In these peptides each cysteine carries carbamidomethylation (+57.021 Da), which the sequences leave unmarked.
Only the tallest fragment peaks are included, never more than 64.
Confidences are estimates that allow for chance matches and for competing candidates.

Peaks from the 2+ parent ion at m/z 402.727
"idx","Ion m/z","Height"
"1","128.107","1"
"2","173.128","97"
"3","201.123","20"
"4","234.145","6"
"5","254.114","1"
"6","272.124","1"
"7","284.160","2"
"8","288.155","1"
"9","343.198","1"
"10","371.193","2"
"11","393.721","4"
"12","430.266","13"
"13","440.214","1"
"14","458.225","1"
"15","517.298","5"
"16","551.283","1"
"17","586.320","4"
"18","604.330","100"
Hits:
- SISSPVSK | 0.98
Modifications: none
Formula: C34H61N9O13
Calculated mass: 803.4389 Da
Cleavages seen: 4 of 7
Measured neutral mass: 803.439 Da
What each peak is: y6 at 604.330 | a2 at 173.128 | b2 at 201.123 | y4 at 430.266 | y2 at 234.145 | y5 at 517.298 | precursor-H2O 2+ at 393.721 | y6-H2O at 586.320 | SSPV internal at 371.193 | SPV internal at 284.160 | SSP internal at 272.124 | b3 at 288.155 | SSP-H2O internal at 254.114

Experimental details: Recorded for this sample: run type: standard. Tandem mass spectra were obtained by HCD. The peptides are synthetic standards.